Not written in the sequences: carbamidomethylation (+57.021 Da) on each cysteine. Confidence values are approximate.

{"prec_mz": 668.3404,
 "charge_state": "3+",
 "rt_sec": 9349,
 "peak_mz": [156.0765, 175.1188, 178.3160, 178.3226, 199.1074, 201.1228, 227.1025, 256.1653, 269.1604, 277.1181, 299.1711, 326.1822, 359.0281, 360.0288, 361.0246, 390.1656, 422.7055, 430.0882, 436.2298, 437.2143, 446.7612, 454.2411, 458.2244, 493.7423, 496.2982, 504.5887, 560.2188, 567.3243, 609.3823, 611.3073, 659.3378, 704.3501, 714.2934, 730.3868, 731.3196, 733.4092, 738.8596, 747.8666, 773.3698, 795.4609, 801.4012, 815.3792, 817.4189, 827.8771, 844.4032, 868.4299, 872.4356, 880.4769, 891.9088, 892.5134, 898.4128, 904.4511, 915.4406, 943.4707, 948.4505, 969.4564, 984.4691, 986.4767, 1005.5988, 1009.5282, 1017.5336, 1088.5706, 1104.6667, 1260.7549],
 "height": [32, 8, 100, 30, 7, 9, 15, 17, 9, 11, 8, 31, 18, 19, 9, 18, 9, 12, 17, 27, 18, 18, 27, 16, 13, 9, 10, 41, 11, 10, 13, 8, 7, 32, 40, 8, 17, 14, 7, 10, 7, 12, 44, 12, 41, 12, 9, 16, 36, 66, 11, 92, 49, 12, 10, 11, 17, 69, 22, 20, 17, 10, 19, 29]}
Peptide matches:
  [+43.0058]-KLSDEDIAAISSYIQGLH (prob. 45%)
  [+43.0058]-KLSDEDIAALSSYIQGLH (prob. 45%)
  other (prob. 10%)
The I/L forms fit the peaks equally well.
Precursor neutral mass: 2001.999 Da
Assignments (first sequence): 156.0765 y1, 269.1604 y2, 326.1822 y3, 454.2411 y4, 567.3243 y5, 730.3868 y6, 817.4189 y7, 904.4511 y8, 1017.5336 y9, 1088.5706 y10, 611.3073 y17 3+, 731.3196 b6, 844.4032 b7, 422.7055 b7 2+, 915.4406 b8, 458.2244 b8 2+, 986.4767 b9, 493.7423 b9 2+, 436.2298 y4-H2O, 437.2143 y4-NH3, 714.2934 b6-NH3, 898.4128 b8-NH3, 969.4564 b9-NH3, 201.1228 internal LS, 256.1653 internal IAA, 299.1711 internal IQG

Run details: Conditions of this sample: organism: Homo sapiens; method: Orbitrap Fusion Lumos, trypsin digest, EThcD. The digest was prepared with trypsin. Note that fragmentation was by HCD.